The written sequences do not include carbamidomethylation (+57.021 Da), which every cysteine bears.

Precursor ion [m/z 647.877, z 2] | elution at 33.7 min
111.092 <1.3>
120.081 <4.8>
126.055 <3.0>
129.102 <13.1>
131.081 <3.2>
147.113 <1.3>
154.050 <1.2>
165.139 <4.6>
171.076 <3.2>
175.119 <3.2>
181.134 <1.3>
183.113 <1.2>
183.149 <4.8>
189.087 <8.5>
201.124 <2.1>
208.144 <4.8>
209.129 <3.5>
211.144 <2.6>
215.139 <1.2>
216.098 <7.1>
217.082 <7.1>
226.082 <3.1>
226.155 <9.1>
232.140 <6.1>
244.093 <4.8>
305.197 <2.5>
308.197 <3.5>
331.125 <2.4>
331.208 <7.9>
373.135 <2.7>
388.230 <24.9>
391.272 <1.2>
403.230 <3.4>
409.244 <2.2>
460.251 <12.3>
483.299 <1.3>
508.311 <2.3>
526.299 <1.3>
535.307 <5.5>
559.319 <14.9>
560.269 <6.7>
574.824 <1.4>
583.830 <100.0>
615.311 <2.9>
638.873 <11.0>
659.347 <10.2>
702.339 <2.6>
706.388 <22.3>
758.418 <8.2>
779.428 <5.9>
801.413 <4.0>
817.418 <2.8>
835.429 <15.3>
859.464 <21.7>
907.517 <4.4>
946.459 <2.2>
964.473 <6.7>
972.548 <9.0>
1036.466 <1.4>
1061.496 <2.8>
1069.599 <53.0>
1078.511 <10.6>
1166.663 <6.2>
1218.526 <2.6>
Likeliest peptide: KPPITVVGDVGGR, probability 0.98
Formula: C57H99N17O17
Share of listed intensity explained: 60%
Bond coverage: 9 of 12
Neutral mass: 1293.739 Da
Marked peaks: y12 2+ at 583.830, y11 at 1069.599, y4 at 388.230, y9 at 859.464, p-H2O 2+ at 638.873, y7 at 659.347, b2 at 226.155, y10 at 972.548, y8 at 758.418, y12 at 1166.663, y2 at 232.140, y11 2+ at 535.307, internal-PI-CO at 183.149, b2-H2O at 208.144, b9 at 907.517, internal-PPI at 308.197, b2-NH3 at 209.129, y1 at 175.119, internal-PI at 211.144, b3-H2O at 305.197, internal-PPITV at 508.311, internal-PPIT at 409.244, internal-TV at 201.124, y12-H2O 2+ at 574.824, y11-H2O 2+ at 526.299, internal-TV-H2O at 183.113, internal-IT at 215.139

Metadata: Species: Homo sapiens. Fragmented by HCD.